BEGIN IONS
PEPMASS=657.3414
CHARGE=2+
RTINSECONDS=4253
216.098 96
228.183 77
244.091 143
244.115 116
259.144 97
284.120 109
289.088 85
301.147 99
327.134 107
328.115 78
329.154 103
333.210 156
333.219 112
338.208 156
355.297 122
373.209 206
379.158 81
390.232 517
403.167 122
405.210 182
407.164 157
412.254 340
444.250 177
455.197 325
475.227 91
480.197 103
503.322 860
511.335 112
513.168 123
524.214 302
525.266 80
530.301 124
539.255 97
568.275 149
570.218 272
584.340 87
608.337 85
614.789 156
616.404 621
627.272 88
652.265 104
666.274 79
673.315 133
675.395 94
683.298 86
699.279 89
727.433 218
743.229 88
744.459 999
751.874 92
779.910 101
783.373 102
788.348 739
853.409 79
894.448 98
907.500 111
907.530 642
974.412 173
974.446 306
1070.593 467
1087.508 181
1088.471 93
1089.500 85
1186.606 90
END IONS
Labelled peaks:
* 373.21 = y3+
* 444.25 = y4+
* 673.32 = y6+
* 788.35 = y7+
* 853.41 = b7-NH3+
* 974.41 = y8+
* 1087.51 = y9+
Interpretation: ILLWDNDAPEK
Reliability: 90%
Modifications: none
Share of listed intensity explained: 14%
Cleavages seen: 6 of 10
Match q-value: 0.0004
Protein match: Protein arginine N-methyltransferase skb1 (skb1, P78963)
Location: 235-245
Protein's organism: Schizosaccharomyces pombe
Observed mass: 1312.668 Da
Stretches of unproven order: N6-D7, P9-K11

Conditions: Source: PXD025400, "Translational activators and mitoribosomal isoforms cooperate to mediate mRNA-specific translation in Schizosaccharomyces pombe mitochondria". Sample from Schizosaccharomyces pombe 927. Recorded for this sample: material: mitochondria; extract: anti-cMyc immunoprecipitate. The enzyme used for digestion was trypsin. Instrument of acquisition: timsTOF Pro.